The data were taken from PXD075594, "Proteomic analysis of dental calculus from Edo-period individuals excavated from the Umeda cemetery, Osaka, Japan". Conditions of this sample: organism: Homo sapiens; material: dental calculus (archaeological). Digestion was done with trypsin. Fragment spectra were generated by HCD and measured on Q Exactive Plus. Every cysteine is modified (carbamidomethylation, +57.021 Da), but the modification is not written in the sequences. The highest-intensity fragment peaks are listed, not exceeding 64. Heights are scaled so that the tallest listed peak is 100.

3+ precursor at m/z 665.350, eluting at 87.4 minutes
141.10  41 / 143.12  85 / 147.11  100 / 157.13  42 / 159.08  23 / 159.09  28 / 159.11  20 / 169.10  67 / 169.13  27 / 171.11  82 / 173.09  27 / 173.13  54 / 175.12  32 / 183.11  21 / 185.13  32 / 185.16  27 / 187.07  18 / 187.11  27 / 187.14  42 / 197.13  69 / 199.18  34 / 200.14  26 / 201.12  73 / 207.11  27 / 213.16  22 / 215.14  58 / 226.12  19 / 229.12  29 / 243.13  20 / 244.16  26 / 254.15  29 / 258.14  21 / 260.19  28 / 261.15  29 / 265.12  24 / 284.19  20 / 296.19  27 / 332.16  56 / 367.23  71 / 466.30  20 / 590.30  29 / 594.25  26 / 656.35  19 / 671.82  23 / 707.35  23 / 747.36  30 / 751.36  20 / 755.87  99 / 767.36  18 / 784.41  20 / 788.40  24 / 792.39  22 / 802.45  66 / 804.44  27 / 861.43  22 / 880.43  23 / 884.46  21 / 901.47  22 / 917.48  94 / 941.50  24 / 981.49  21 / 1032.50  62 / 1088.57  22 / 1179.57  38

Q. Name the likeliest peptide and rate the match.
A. {"AVITVPAYFN(+0.98)DAQRQATK": 0.99}

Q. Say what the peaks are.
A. {"y1 +K": 147.11, "y7": 802.45, "y8 +D": 917.48, "y9 +N(+0.98)": 1032.50, "y10 +F": 1179.57, "y10^2+": 590.30, "y11^2+ +Y": 671.82, "y12^2+ +A": 707.35, "y13^2+ +P": 755.87, "b2 +AV": 171.11, "b3 +I": 284.19, "y13-NH3^2+": 747.36, "b4-H2O": 367.23, "b5-H2O": 466.30, "a2": 143.12, "PAY internal": 332.16, "PAYFN(+0.98) internal": 594.25}

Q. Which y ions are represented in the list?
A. y1, y7, y8, y9, y10, y11, y12 and y13.

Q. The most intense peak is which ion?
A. The ion observed at m/z 147.11 is y1. It represents the last residue (K), charge 1+.